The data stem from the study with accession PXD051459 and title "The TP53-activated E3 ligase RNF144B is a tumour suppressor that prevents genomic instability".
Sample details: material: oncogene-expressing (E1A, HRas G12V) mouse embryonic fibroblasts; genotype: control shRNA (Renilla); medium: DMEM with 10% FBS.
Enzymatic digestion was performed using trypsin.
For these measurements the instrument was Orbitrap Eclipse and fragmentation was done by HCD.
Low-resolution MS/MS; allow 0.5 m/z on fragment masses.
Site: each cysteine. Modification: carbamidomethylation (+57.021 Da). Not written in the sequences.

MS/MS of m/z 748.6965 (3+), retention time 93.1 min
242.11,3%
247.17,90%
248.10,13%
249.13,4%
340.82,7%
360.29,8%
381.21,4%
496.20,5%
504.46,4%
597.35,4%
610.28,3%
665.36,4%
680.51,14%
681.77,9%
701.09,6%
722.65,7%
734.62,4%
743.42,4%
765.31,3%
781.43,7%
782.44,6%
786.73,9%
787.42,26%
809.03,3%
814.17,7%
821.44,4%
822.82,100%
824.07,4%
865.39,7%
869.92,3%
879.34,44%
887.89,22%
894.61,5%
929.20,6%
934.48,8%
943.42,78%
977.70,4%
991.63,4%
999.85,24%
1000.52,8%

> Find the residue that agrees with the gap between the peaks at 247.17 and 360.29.
The peaks are 113.12 apart, matching leucine or isoleucine (L/I) with residue mass 113.08.

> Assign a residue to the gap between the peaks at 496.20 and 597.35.
gap=101.15; residue=threonine (T); residue mass=101.05

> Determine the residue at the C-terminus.
It is methionine (M).

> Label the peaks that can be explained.
247.17 y2
360.29 y3
381.21 b3
496.20 b4
597.35 b5
722.65 b12++
786.73 b13++
822.82 b14++
879.34 b15++
943.42 b16++
999.85 b17++

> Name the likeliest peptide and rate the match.
DQHDTFFLRDPAEALQLPM, 99%

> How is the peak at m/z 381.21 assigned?
It is b3 at m/z 381.21: the first 3 residues (DQH), charge 1+.